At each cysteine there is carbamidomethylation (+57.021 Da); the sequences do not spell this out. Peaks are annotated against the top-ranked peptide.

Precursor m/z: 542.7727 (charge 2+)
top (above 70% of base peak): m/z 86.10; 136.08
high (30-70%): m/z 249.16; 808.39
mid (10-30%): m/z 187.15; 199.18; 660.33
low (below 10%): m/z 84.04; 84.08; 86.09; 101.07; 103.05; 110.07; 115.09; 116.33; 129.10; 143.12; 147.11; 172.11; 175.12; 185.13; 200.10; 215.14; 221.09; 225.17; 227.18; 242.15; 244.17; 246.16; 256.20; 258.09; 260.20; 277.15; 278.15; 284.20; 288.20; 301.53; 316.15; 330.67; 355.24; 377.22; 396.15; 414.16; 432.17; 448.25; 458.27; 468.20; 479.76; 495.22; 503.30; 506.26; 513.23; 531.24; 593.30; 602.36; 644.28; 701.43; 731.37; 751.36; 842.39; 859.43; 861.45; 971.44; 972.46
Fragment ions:
86.10	Imm-L/I
136.08	Imm-Y
249.16	a2
808.39	y8
129.10	y1-H2O
971.44	y9
278.15	y2
147.11	y1
377.22	y3
84.08	Imm-K-NH3
277.15	b2
751.36	y7
506.26	y4
593.30	y5
316.15	internal SEV
221.09	internal YG
84.04	Imm-E-H2O
Candidate: IYGGTSEVMK
Assignment confidence: near certain
Formula: C47H77N11O16S
Precursor mass error: +3.5 ppm
Explained intensity: 59%
Bond coverage: 8 of 9
Source protein: Acyl-CoA dehydrogenase family protein (OGH68_12605, A0ABY6I8C4)
Species: Streptomyces peucetius
Neutral mass: 1083.531 Da
Order not shown by the fragments: G4-T5
Probable co-eluting peptide: LLQAPDTATR (2+, m/z 543.30): y1 175.12, b2 227.18, b3 355.24, y4 448.25, y6 660.33, y7 731.37, y8 859.43

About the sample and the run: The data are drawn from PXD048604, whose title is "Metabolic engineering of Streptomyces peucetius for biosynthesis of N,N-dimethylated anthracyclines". This one is from Streptomyces peucetius subsp. caesius. Proteolysis: trypsin. Note that the data were acquired on Q Exactive HF with HCD fragmentation.